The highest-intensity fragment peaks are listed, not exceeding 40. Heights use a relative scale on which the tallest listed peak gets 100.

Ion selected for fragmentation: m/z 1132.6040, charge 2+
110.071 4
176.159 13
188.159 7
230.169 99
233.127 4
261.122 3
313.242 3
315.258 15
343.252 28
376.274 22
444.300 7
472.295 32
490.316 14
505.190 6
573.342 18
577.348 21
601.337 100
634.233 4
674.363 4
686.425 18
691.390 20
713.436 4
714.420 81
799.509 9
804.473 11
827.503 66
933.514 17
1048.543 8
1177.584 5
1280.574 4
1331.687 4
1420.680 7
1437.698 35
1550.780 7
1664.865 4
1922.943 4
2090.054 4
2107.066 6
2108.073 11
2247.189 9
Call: (tmt)-LEEILPYEDELNSNK(tmt)
Confidence in the match: 99%
PTMs: a TMT 6/10/11-plex tag on the N-terminus and a TMT 6/10/11-plex tag on K15
Elemental formula: C95[13C]8H164N20[15N]2O34
Precursor error: -2.4 ppm
Share of listed intensity explained: 90%
Backbone bonds with an ion: 13 of 14
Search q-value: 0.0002
Protein: RRM domain-containing protein (NEMVEDRAFT_v1g189386, A7SFY3)
Precursor neutral mass: 2263.193 Da
Assigned peaks: 230.17 tag ion; 233.13 int PY-CO; 261.12 int PY; 315.26 a1; 343.25 b1; 376.27 y1; 444.30 a2; 472.30 b2; 490.32 y2; 505.19 int PYED; 573.34 a3; 577.35 y3; 601.34 b3; 634.23 int PYEDE; 674.36 y4-NH3; 686.43 a4; 691.39 y4; 714.42 b4; 799.51 a5; 804.47 y5; 827.50 b5; 933.51 y6; 1048.54 y7; 1177.58 y8; 1331.69 b9; 1420.68 y10-NH3; 1437.70 y10; 1550.78 y11

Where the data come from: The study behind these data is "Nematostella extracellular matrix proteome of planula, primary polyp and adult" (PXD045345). Origin (species): Nematostella vectensis. Sample conditions: material: decellularized mesoglea (extracellular matrix). Protein cleavage by trypsin. The mass spectrometer used for acquisition was Q Exactive.